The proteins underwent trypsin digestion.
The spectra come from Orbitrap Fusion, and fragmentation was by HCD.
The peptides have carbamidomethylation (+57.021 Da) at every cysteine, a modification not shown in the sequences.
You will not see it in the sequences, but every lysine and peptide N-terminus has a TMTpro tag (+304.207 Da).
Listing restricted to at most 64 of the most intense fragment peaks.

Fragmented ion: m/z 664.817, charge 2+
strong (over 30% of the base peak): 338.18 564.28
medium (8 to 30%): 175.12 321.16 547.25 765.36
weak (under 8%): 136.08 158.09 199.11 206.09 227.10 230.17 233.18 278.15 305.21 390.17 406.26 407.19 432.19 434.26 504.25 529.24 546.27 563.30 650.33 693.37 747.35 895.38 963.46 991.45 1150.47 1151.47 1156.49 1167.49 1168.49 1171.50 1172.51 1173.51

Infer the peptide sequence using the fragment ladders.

Charge 2+ and m/z 664.817 put the neutral mass of the precursor at 1327.619 Da.

Reading from the C-terminal end, the y series starts at water plus a proton (19.018):
y1 175.12: +156.10 = R
y2 338.18: +163.06 = Y
y4 564.28: +226.10 = possibly E + P
y 895.38: +331.10 = an unread stretch
Delta mass, final y ion to intact peptide (MH+): 433.25 = E with the terminal +304.21

b-ion series, N-terminus onward, starting at 1.007 (a proton):
b1 434.26: +433.25 = E with the terminal +304.21
b2 563.30: +129.04 = E
b3 650.33: +87.03 = S
b4 765.36: +115.03 = D
b6 991.45: +226.09 = possibly E + P
The gap from the last b ion to the whole peptide (MH+, less water) is 319.17, which corresponds to possibly R + Y

Combined: EESD[226.09]YR. These steps give only the mass of each gap.

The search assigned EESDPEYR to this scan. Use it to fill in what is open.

- PE: calculated 226.095, observed 226.09
The whole peptide comes to 1327.622 Da, against 1327.619 measured.

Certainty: very high
Fragment ions: 564.28 (y4), 338.18 (y2), 765.36 (b4), 175.12 (y1), 547.25 (y4-NH3), 321.16 (y2-NH3), 227.10 (int(PE)), 434.26 (b1), 136.08 (imm(Y)), 158.09 (y1-NH3), 991.45 (b6), 563.30 (b2), 390.17 (int(PEY)), 199.11 (int(PE-CO)), 650.33 (b3), 546.27 (y4-H2O), 895.38 (y7), 305.21 (intact tag), 406.26 (a1), 747.35 (b4-H2O), 963.46 (a6)